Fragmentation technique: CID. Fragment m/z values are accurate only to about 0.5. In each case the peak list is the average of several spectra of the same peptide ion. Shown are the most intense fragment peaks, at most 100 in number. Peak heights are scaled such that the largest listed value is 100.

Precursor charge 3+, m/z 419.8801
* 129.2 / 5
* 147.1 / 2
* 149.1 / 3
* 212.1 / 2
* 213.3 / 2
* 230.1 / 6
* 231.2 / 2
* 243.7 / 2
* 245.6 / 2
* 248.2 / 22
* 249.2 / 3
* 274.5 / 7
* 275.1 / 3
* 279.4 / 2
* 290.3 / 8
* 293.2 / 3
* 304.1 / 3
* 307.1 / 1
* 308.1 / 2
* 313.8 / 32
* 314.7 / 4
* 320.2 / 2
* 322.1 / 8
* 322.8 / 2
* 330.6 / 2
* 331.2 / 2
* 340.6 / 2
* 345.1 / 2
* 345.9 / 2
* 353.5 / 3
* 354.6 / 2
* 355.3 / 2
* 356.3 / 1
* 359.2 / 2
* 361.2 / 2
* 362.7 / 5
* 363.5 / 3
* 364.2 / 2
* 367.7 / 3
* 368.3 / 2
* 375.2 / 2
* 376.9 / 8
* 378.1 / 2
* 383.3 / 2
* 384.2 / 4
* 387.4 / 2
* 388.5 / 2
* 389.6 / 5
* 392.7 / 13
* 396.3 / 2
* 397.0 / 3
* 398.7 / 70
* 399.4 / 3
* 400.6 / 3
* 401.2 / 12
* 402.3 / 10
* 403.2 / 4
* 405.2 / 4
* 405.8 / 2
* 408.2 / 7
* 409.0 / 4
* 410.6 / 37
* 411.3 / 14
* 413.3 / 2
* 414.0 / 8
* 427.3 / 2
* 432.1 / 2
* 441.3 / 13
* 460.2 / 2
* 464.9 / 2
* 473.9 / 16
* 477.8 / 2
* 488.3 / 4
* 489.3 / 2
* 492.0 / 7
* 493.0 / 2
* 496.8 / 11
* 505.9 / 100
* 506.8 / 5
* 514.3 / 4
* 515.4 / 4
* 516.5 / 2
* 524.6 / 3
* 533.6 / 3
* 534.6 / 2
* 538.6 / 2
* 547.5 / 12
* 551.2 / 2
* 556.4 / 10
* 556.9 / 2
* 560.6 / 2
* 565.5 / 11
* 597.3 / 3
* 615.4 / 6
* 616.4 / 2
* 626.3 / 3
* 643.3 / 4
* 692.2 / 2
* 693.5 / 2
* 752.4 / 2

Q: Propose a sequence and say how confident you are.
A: M(ox)RPLTHEETK
Confidence: 0.99

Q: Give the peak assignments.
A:
- b8^2, 505.9
- y2, 248.2
- b7^2, 441.3
- b3, 401.2
- b9-H2O^2 or y9-NH3^2, 547.5
- b8-H2O^2, 496.8
- b5, 615.4
- b4, 514.3
- y5, 643.3
- b2, 304.1
- y1, 147.1
- b5 isotope, 616.4

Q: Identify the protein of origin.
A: 60S ribosome subunit biogenesis protein nip7 (nip7, Q1MTQ9), residues 1 to 10.

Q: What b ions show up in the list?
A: b2, b3, b4, b5, b7 and b8.

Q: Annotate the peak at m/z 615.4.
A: Ion b5 is the peak at m/z 615.4: the first 5 residues (MRPLT), charge 1+.